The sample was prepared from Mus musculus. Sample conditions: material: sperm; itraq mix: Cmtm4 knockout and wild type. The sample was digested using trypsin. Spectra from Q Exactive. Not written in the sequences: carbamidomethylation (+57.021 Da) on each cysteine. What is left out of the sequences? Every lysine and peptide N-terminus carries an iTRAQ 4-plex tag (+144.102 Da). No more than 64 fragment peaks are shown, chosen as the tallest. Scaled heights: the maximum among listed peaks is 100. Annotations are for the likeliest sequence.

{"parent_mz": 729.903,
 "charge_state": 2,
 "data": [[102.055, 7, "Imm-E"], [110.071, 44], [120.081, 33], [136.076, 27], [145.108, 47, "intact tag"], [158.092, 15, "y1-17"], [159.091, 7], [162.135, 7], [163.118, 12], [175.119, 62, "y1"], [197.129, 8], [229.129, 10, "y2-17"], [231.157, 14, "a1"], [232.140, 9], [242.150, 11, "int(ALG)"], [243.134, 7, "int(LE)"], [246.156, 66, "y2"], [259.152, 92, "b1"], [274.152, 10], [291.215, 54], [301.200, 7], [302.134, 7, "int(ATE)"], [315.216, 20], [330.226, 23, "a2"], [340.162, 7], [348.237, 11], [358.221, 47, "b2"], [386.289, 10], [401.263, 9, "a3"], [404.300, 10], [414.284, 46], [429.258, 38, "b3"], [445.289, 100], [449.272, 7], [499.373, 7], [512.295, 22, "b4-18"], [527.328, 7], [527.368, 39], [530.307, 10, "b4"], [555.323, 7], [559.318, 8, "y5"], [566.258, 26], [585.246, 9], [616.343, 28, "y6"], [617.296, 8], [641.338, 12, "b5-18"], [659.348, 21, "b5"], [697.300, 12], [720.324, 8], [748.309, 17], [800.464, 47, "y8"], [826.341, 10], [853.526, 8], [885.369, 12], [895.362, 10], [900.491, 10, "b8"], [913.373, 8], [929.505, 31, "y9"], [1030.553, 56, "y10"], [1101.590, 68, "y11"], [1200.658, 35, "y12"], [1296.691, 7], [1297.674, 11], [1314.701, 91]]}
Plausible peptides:
  NVATEALGALEAR, probability 99%
Modifications: only the fixed ones
Calculated monoisotopic mass: 1457.7960 Da
Share of listed intensity explained: 52%
Cleavages seen: 9 of 12
Source protein: Receptor expression-enhancing protein 6 (Reep6, Q9JM62)
Observed mass: 1457.791 Da